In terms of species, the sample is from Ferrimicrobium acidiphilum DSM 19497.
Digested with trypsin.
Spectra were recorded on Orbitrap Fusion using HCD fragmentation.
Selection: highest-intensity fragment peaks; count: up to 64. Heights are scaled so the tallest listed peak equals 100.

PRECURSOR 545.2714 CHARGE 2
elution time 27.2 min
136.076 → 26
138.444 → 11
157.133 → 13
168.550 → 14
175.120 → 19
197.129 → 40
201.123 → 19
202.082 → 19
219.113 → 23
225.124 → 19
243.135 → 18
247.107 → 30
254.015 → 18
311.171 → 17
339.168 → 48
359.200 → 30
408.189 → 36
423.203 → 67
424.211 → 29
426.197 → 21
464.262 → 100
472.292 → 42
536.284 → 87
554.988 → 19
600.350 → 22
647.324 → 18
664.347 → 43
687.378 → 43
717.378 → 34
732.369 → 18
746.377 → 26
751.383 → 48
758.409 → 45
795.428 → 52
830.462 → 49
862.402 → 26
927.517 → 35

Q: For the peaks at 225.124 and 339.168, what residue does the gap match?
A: Measured gap 114.044 versus residue mass 114.043: a match to asparagine (N).

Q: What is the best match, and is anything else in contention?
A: [Gln->pyro-Glu]-QINSQLTM[Oxidation]R, 0.99

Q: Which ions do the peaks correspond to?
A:
| m/z | ion |
|---|---|
| 175.120 | y1 |
| 197.129 | a2 |
| 202.082 | int. NS |
| 225.124 | b2 |
| 311.171 | a3 |
| 339.168 | b3 |
| 408.189 | b4-H2O |
| 423.203 | y3 |
| 424.211 | y7-H2O++ |
| 426.197 | b4 |
| 472.292 | y4-CH4SO |
| 536.284 | y4 |
| 600.350 | y5-CH4SO |
| 647.324 | y5-NH3 |
| 664.347 | y5 |
| 687.378 | y6-CH4SO |
| 751.383 | y6 |

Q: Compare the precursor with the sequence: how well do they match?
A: Calc. m/z 545.2715, error -0.2 ppm.

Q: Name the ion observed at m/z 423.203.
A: The peak at m/z 423.203 is y3: the last 3 residues (TMR), charge 1+.

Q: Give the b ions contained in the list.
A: b2, b3 and b4.